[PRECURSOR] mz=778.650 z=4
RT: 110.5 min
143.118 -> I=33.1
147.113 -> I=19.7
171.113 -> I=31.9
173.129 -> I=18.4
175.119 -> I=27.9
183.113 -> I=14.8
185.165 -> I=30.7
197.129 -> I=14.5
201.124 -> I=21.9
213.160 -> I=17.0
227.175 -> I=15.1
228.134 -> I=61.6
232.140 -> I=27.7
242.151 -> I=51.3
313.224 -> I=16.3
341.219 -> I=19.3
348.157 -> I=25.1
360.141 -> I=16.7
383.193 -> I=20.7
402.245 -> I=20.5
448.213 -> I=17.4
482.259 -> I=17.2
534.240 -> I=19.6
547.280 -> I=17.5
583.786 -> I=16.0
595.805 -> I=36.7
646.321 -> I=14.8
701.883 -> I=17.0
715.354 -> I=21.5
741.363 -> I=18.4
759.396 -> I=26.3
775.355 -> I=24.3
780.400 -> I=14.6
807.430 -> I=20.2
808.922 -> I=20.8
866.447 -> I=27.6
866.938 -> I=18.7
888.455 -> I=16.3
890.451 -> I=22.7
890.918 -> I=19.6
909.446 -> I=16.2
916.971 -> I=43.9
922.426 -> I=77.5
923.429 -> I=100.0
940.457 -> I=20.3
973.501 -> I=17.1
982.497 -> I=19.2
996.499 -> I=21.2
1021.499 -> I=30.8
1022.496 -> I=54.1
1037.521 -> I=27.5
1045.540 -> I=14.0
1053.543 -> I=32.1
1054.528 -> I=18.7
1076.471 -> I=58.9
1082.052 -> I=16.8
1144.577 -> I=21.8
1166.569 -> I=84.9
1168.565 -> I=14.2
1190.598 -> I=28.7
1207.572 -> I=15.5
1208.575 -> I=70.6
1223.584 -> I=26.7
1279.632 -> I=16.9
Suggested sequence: LQVEHTVTEEITDVDLVHAQIH[+57.0215]VSEGR (very likely)
Formula: C133H215N39O47
Explained intensity: 40%
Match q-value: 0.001
Stretches of unproven order: L1-Q2, E4-V7, T8-E9, L16-V17, Q20-I21, S24-E25
Ion assignments:
143.118 -> I=33.1 = ?
147.113 -> I=19.7 = ?
171.113 -> I=31.9 = ?
173.129 -> I=18.4 = ?
175.119 -> I=27.9 = y1
183.113 -> I=14.8 = ?
185.165 -> I=30.7 = ?
197.129 -> I=14.5 = ?
201.124 -> I=21.9 = ?
213.160 -> I=17.0 = ?
227.175 -> I=15.1 = ?
228.134 -> I=61.6 = ?
232.140 -> I=27.7 = y2
242.151 -> I=51.3 = b2
313.224 -> I=16.3 = a3
341.219 -> I=19.3 = b3
348.157 -> I=25.1 = ?
360.141 -> I=16.7 = internal-TEE
383.193 -> I=20.7 = ?
402.245 -> I=20.5 = ?
448.213 -> I=17.4 = y4
482.259 -> I=17.2 = ?
534.240 -> I=19.6 = ?
547.280 -> I=17.5 = y5
583.786 -> I=16.0 = b10++
595.805 -> I=36.7 = y10++
646.321 -> I=14.8 = ?
701.883 -> I=17.0 = y12++
715.354 -> I=21.5 = ?
741.363 -> I=18.4 = y6
759.396 -> I=26.3 = y13++
775.355 -> I=24.3 = ?
780.400 -> I=14.6 = ?
807.430 -> I=20.2 = b7
808.922 -> I=20.8 = y14++
866.447 -> I=27.6 = y15++
866.938 -> I=18.7 = ?
888.455 -> I=16.3 = ?
890.451 -> I=22.7 = ?
890.918 -> I=19.6 = ?
909.446 -> I=16.2 = ?
916.971 -> I=43.9 = y16++
922.426 -> I=77.5 = ?
923.429 -> I=100.0 = ?
940.457 -> I=20.3 = ?
973.501 -> I=17.1 = y17++
982.497 -> I=19.2 = y8
996.499 -> I=21.2 = ?
1021.499 -> I=30.8 = b18-NH3++
1022.496 -> I=54.1 = ?
1037.521 -> I=27.5 = b9
1045.540 -> I=14.0 = ?
1053.543 -> I=32.1 = y9
1054.528 -> I=18.7 = ?
1076.471 -> I=58.9 = ?
1082.052 -> I=16.8 = ?
1144.577 -> I=21.8 = y20-NH3++
1166.569 -> I=84.9 = b10
1168.565 -> I=14.2 = ?
1190.598 -> I=28.7 = y10
1207.572 -> I=15.5 = ?
1208.575 -> I=70.6 = ?
1223.584 -> I=26.7 = ?
1279.632 -> I=16.9 = b11

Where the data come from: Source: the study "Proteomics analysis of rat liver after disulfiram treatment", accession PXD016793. This sample is of Rattus norvegicus origin. The study asks how long-term dietary disulfiram changes the liver proteome in relation to its anti-obesity effects. Male Sprague-Dawley rats were fed standard diet alone or supplemented with a low or high dose of disulfiram for 12 weeks (8 per group). Livers were analysed by label-free proteomics. Experimental condition: strain: Sprague-Dawley; material: liver; treatment: disulfiram; dose: 100 mg/kg body weight; medium: standard diet; time: 12 weeks. Proteins were proteolysed with trypsin. Mass spectrometer Q Exactive, fragmentation HCD.